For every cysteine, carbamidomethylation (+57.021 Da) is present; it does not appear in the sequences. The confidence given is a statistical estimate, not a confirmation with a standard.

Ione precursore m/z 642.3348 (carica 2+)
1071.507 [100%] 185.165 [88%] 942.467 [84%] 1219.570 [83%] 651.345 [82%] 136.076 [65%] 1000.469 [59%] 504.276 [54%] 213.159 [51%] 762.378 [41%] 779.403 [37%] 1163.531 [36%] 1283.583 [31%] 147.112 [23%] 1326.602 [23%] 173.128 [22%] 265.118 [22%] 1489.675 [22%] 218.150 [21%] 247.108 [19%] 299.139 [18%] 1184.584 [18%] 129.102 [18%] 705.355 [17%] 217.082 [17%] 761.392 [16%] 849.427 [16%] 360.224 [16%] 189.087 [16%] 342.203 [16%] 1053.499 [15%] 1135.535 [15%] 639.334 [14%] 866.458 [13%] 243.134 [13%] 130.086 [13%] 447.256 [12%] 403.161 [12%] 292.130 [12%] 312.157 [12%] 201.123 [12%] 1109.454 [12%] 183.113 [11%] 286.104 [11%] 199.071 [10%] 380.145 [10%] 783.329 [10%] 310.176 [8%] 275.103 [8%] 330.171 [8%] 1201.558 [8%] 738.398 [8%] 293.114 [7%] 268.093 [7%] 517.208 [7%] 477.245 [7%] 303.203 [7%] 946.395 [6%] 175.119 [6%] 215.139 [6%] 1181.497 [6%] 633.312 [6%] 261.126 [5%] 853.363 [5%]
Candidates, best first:
* VLEYQFGSGGVK (0.99)
Modifications: none
Formula: C59H90N14O18
Calculated mass: 1282.6558 Da
Precursor mass error: -0.5 ppm
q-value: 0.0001
Neutral mass: 1282.655 Da
Identified fragments: y10 at 1071.507; a2 at 185.165; y9 at 942.467; y7 at 651.345; imm(Y) at 136.076; y6 at 504.276; b2 at 213.159; b6-H2O at 762.378; y8 at 779.403; y1 at 147.112; int. EY-CO at 265.118; y11 at 1184.584; y1-H2O at 129.102; y8-H2O at 761.392; y4 at 360.224; b3 at 342.203; y10-H2O at 1053.499; int. LE at 243.134; y1-NH3 at 130.086; y5 at 447.256; int. YQ at 292.130; int. EY-H2O at 275.103; int. EY at 293.114; y3 at 303.203; int. LE-CO at 215.139

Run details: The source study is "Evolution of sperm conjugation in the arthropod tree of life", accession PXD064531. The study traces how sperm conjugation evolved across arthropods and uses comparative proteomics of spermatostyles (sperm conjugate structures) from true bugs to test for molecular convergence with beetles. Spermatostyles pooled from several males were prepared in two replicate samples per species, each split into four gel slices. Digestion of the proteins employed trypsin. These spectra were measured on Orbitrap Fusion Lumos.